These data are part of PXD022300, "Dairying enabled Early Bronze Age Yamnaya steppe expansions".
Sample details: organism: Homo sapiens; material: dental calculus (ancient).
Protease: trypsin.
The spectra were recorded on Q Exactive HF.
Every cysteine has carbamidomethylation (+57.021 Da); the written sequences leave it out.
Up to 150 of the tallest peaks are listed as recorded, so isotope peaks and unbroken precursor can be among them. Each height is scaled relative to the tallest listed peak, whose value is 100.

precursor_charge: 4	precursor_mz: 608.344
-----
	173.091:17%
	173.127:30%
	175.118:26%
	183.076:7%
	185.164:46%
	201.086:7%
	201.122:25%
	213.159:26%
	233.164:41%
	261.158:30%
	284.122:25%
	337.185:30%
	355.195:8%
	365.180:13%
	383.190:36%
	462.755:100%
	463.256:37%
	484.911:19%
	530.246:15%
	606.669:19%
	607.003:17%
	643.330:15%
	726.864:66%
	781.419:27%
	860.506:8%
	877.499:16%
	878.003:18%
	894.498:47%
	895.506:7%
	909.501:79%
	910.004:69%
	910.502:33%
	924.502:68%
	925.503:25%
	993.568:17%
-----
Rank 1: EATVIVPADRLDLLPALIM(+15.99)AHR 90%
Modified residues: oxidation on M19
Backbone bonds with an ion: 6 of 21
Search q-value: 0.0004
Stretches of unproven order: E1-A2, T3-V6, P7-L14, P15-L17, M19-H21
Fragment annotation: 462.755 -> y8^2, 909.501 -> y16^2, 910.004 -> y16^2 13C, 924.502 -> y8, 185.164 -> int(VI-CO), 463.256 -> y8^2 13C, 383.190 -> b4-H2O, 910.502 -> y16^2 13C2, 173.127 -> int(TV-CO), 213.159 -> int(VI), 175.118 -> y1, 925.503 -> y8 13C, 201.122 -> int(TV), 284.122 -> b3-H2O, 606.669 -> y16^3, 878.003 -> y16-CH4SO^2 13C, 173.091 -> a2, 607.003 -> y16^3 13C, 877.499 -> y16-CH4SO^2, 643.330 -> y5, 530.246 -> y4, 860.506 -> y8-CH4SO, 201.086 -> b2, 183.076 -> b2-H2O